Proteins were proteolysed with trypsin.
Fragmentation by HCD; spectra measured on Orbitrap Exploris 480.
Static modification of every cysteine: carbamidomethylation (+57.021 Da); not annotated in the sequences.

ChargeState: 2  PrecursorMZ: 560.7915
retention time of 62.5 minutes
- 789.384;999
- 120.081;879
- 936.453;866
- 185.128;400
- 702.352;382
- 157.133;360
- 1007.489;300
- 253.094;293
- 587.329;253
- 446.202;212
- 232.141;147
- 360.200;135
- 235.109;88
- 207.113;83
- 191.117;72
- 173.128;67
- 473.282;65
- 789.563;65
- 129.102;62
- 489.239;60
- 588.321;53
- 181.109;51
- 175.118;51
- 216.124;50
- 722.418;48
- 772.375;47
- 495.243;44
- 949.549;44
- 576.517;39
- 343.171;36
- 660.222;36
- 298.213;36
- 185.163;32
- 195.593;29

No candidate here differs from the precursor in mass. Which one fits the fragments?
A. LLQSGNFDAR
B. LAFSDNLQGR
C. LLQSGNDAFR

Answer: B
Matched ions (b and y): 2 for A, 10 for B and 2 for C.

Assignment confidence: 0.99
Peak assignments:
789.384,y7
120.081,imm(F)
936.453,y8
185.128,b2
702.352,y6
157.133,a2
1007.489,y9
587.329,y5
232.141,y2
360.200,y3
235.109,int(FS)
207.113,int(FS-CO)
473.282,y4
175.118,y1
495.243,y9-H2O^2
343.171,y3-NH3